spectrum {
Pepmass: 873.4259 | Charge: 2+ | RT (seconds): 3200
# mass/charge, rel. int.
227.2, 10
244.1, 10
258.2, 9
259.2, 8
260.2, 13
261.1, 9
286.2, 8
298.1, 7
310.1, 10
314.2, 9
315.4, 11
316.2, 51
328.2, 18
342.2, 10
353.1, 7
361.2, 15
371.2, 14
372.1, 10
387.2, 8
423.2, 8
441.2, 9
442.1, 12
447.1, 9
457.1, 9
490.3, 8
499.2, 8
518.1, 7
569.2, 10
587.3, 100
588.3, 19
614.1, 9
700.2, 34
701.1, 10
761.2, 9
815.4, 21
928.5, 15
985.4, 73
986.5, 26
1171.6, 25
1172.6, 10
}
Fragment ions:
260.2 y2+ +IK
361.2 y3+ +T
490.3 y4+ +E
587.3 y5+ +P
700.2 y6+ +L
815.4 y7+ +D
928.5 y8+ +L
985.4 y9+ +G
1171.6 y10+ +W
316.2 b3+ +GEE
447.1 b4+ +M
518.1 b5+ +A
761.2 b7+ +GW
569.2 y5-H2O+
298.1 b3-H2O+
588.3 y5+ iso1
701.1 y6+ iso1
986.5 y9+ iso1
1172.6 y10+ iso1
Likeliest peptide: GEEMAGWGLDLPETIK [very high, 99%]
Chemical formula: C77H120N18O26S
Calculated mass: 1744.8342 Da
Precursor error: +1.8 ppm
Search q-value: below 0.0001
From protein: Energy-coupling factor transporter ATP-binding protein EcfA2 (ecfAB, P70970)
Position in protein: 224-239

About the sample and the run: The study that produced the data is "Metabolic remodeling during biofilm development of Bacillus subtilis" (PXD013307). The sample material stems from Bacillus subtilis subsp. subtilis NCIB 3610 = ATCC 6051 = DSM 10. Conditions of this sample: strain: NCIB 3610; material: pellicle biofilm cells; time: 28 h. For digestion, trypsin was used. Which fragmentation method? HCD. Fragment m/z values are accurate only to about 0.5.